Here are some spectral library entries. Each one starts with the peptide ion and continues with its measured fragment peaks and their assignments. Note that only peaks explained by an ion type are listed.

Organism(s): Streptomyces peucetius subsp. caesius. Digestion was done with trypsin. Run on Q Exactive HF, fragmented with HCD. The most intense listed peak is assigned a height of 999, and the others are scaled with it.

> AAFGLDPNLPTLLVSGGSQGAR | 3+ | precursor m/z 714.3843
[158.09, 43] y1-NH3
[171.11, 47] internal GL
[175.12, 150] y1
[181.10, 127] internal PT-H2O
[183.15, 45] internal LP-CO
[187.11, 39] internal VS
[199.11, 52] internal PT
[211.14, 46] internal LP
[212.10, 165] internal PN
[276.13, 41] internal AFG
[290.15, 47] b3
[294.18, 41] internal LPT-H2O
[303.18, 68] y3
[312.19, 71] internal LPT
[325.19, 125] internal PNL
[327.13, 37] internal DPN
[347.17, 60] b4
[414.21, 60] y4-NH3
[425.28, 54] internal LPTL
[431.23, 49] y4
[432.26, 66] a5
[433.21, 109] internal FGLD
[460.26, 82] b5
[518.27, 42] y5
[575.29, 246] b6
[632.31, 568] y7
[701.33, 35] y8-H2O
[702.32, 41] y8-NH3
[719.34, 999] y8
[786.38, 89] b8
[800.40, 37] y9-H2O
[818.41, 445] y9
[882.44, 37] b9-NH3
[899.46, 230] b9
[931.49, 133] y10
[1044.59, 46] y11
[1079.56, 98] b11-H2O
[1080.55, 73] b11-NH3
[1097.56, 66] b11
[1210.65, 75] b12
[1224.67, 35] y13-H2O
[1242.67, 118] y13
Match probability: 0.99

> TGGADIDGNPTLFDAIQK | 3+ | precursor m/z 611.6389
[129.10, 999] y1-H2O
[130.09, 303] y1-NH3
[141.07, 275] b2-H2O
[147.11, 379] y1
[159.08, 813] b2
[186.09, 328] internal GGA
[216.10, 631] b3
[244.09, 360] internal GAD
[257.16, 457] y2-H2O
[258.15, 726] y2-NH3
[275.17, 469] y2
[334.14, 420] internal FDA
[384.15, 339] b5-H2O
[388.26, 234] y3
[402.16, 420] b5
[447.22, 338] internal LFDA
[459.29, 435] y4
[574.32, 353] y5
[721.38, 899] y6
[784.31, 235] b9-NH3
[801.34, 444] b9
[834.47, 691] y7
[1014.56, 311] y9-H2O
Match probability: 0.99

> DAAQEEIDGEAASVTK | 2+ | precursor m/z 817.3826
[129.10, 206] y1-H2O
[130.09, 97] y1-NH3
[147.11, 178] y1
[159.08, 464] a2
[187.07, 999] b2
[200.10, 578] internal AQ
[230.11, 90] a3
[230.15, 89] y2-H2O
[240.10, 124] b3-H2O
[248.16, 309] y2
[258.11, 810] b3
[329.14, 188] internal AQE
[347.23, 94] y3
[369.14, 147] b4-NH3
[373.13, 113] internal DGEA
[386.17, 167] b4
[387.15, 135] internal QEE
[434.26, 438] y4
[498.18, 86] b5-NH3
[505.30, 243] y5
[515.21, 169] b5
[576.33, 351] y6
[644.26, 118] b6
[679.83, 179] y13-H2O^2
[762.40, 501] y8
[877.43, 877] y9
[990.51, 624] y10
[1119.56, 628] y11
[1230.58, 133] y12-H2O
[1248.59, 550] y12
[1359.63, 90] y13-NH3
Match probability: 0.99

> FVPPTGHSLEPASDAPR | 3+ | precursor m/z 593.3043
[141.10, 181] internal PA-CO
[158.09, 79] y1-NH3
[169.10, 152] internal PA
[169.13, 139] internal VP-CO
[173.13, 79] internal SL-CO
[175.12, 401] y1
[197.13, 210] internal VP
[201.12, 95] internal SL
[215.14, 346] internal LE-CO
[219.15, 670] a2
[243.13, 99] internal LE
[247.14, 124] b2
[255.15, 151] y2-NH3
[272.17, 139] y2
[296.16, 70] internal PPT
[343.21, 670] y3
[357.18, 268] y7^2
[480.22, 69] internal PTGHS
[490.24, 84] internal PPTGH
[545.27, 434] y5
[577.28, 109] internal PPTGHS
[616.30, 258] y6
[713.36, 999] y7
[717.85, 102] y14^2
[766.38, 409] y15^2
[805.41, 131] b8-H2O
[842.40, 147] y8
[955.48, 109] y9
[1042.51, 161] y10
Match probability: 0.99